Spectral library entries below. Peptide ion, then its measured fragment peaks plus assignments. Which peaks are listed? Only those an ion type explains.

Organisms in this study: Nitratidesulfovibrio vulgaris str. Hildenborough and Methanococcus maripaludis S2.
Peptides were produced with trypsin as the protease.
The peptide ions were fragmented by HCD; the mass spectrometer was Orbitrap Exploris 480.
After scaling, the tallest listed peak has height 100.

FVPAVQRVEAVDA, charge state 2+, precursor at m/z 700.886
120.081:34 immonium F
141.103:14 int. PA-CO
143.119:4 int. AV-CO
169.098:25 int. PA
171.114:4 int. AV
173.094:3 int. EA-CO
187.072:6 y2-H2O+
187.109:3 int. VD-CO
201.088:6 int. EA
205.083:34 y2+
215.104:9 int. VD
219.150:67 a2+
247.145:18 b2+
268.166:9 int. VPA
286.142:4 y3-H2O+
300.157:3 int. VEA
304.151:6 y3+
375.191:3 y4+
396.226:3 int. PAVQ
549.312:3 b10++
552.327:5 int. PAVQR
568.810:4 y11-H2O++
577.814:60 y11++
651.394:6 int. PAVQRV
759.401:7 y7+
887.461:19 y8+
968.517:8 y9-H2O+
986.531:26 y9+
1026.585:7 b9+
1057.568:21 y10+
1097.619:11 b10+
1154.621:100 y11+
1168.686:3 a11+
1196.692:5 b11+
Certainty: 99%

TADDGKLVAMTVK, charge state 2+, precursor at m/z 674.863
104.054:11 immonium M
129.103:52 y1-H2O+
130.087:26 y1-NH3+
145.098:77 a2+
147.113:61 y1+
173.093:74 b2+
186.125:11 int. GK
213.161:4 int. LV
228.172:5 y2-H2O+
231.061:6 int. DD
246.182:33 y2+
286.123:6 b6-NH3++
288.119:26 b3+
301.151:6 int. DGK
302.100:6 int. ADD
347.230:30 y3+
359.122:4 int. ADDG
403.148:20 b4+
403.204:5 int. VAMT
416.181:4 int. DDGK
442.156:9 b5-H2O+
445.285:5 y8++
460.171:8 b5+
473.791:21 y9++
478.273:16 y4+
531.305:44 y10++
543.268:13 b11-H2O++
549.309:58 y5+
570.254:8 b6-H2O+
579.816:12 y11-H2O++
588.265:22 b6+
588.821:79 y11++
624.339:56 y12++
648.376:53 y6+
665.860:45 prec-H2O++
683.344:12 b7-H2O+
701.351:31 b7+
761.461:100 y7+
800.417:31 b8+
871.454:29 b9+
889.565:21 y8+
946.578:48 y9+
1002.493:22 b10+
1061.614:28 y10+
1085.531:20 b11-H2O+
1103.549:20 b11+
1158.612:7 y11-H2O+
1159.612:8 y11-NH3+
1176.633:63 y11+
Certainty: 99%

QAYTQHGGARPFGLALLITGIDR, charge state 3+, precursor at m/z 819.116
101.071:2 a1+
110.071:3 immonium H
120.081:2 immonium F
136.076:6 immonium Y
172.108:4 a2+
175.119:9 y1+
182.093:3 b2-H2O+
200.104:5 b2+
215.140:1 int. IT
230.115:1 int. TQ
345.157:1 b3-H2O+
346.141:1 b3-NH3+
363.167:4 b3+
446.205:2 b4-H2O+
447.190:3 b4-NH3+
460.253:3 y4+
464.217:2 b4+
526.757:1 b10-H2O++
527.250:2 b10-NH3++
561.302:5 y5+
574.266:2 b5-H2O+
674.385:7 y6+
698.398:2 y20+++
729.343:2 b6+
734.365:2 b14-NH3++
752.751:6 y21+++
769.881:5 b15-NH3++
776.429:2 y22+++
776.763:4 y22+++ isotope
778.402:2 b15++
787.471:6 y7+
813.444:100 prec-NH3+++
826.423:5 b16-NH3++
834.933:2 b16++
835.487:4 y16++
864.007:21 y17++
882.969:3 b17-NH3++
891.475:1 b17++
900.555:3 y8+
924.024:2 y18-NH3++
932.534:21 y18++
939.500:1 b18-NH3++
971.595:3 y9+
988.051:2 y19-NH3++
996.564:9 y19++
1038.586:1 y20-NH3++
1047.092:11 y20++
1120.108:1 y21-NH3++
1128.625:11 y21++
1132.603:2 b22-NH3++
1164.151:3 y22++
1385.823:3 y13+
Certainty: 99%

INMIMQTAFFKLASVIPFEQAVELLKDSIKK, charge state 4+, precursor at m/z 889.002
101.071:6 immonium Q
104.053:8 immonium M
120.081:13 immonium F
129.103:27 y1-H2O+
147.113:7 y1+
200.140:12 a2+
211.109:11 b2-NH3+
228.135:94 b2+
275.208:7 y2+
342.152:7 b3-NH3+
359.176:60 b3+
374.173:12 int. PFE
444.269:6 a4+
472.259:13 b4+
475.328:8 y4+
487.256:6 int. IPFE
502.231:10 int. PFEQ
573.267:11 int. PFEQA
582.336:7 y15+++
672.339:15 int. PFEQAV
718.455:10 y6+
831.537:9 y7+
864.491:8 y15-NH3++
873.002:100 y15++
929.543:23 y16++
941.539:12 y25+++
944.630:6 y8+
984.237:9 y26+++
1022.585:20 y18++
1027.915:30 y27+++
1028.245:67 y27+++ isotope
1058.123:11 y19++
1065.611:16 y28+++
1073.669:16 y9+
1109.290:13 y29+++
1109.621:38 y29+++ isotope
1114.659:11 y20++
1147.300:10 y30+++
1172.730:14 y10+
1243.764:10 y11+
1371.822:6 y12+
1745.008:16 y15+
Certainty: 99%

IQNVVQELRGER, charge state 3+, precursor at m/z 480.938
101.071:3 immonium Q
112.087:2 immonium R-NH3
175.120:8 y1+
225.124:5 b2-NH3+
242.150:10 b2+
315.689:5 y5++
356.196:3 b3+
380.210:3 y6++
435.725:3 y7-NH3++
444.240:12 y7++
493.774:23 y8++
543.309:16 y9++
591.817:7 y10-NH3++
600.330:100 y10++
630.372:1 y5+
655.351:3 y11-H2O++
655.847:32 y11-NH3++
664.360:37 y11++
742.385:3 y6-NH3+
870.447:5 y7-NH3+
969.513:4 y8-NH3+
Certainty: 99%